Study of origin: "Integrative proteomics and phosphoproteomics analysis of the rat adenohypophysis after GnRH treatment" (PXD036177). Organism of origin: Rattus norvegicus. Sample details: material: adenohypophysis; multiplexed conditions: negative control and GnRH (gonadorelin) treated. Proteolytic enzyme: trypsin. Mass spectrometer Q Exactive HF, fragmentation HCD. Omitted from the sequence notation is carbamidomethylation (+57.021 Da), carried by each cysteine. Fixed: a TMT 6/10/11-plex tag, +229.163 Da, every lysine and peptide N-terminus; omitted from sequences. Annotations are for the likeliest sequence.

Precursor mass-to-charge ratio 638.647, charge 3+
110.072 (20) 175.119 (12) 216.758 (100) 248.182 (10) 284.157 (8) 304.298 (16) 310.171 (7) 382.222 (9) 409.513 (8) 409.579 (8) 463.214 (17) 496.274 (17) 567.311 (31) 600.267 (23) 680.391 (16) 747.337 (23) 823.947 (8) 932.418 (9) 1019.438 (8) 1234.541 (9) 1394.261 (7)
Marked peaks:
110.072 imm(H)
175.119 y1
284.157 b3 2+
382.222 b5-H2O 2+
463.214 y3
496.274 b2
567.311 b3
600.267 y4
680.391 b4
747.337 y5
932.418 y7
1019.438 y8
1234.541 y10
Putative IDs:
1) EHAITNSGQFHCQR | 99%
Elemental formula: C77[13C]4H125N26[15N]O25S
Theoretical neutral mass: 1912.9165 Da
Explained intensity: 55%
Bond coverage: 9 of 13
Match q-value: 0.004
Species: Rattus norvegicus
Precursor neutral mass: 1912.919 Da
Stretches of unproven order: E1-H2, T5-N6, G8-Q9, C12-Q13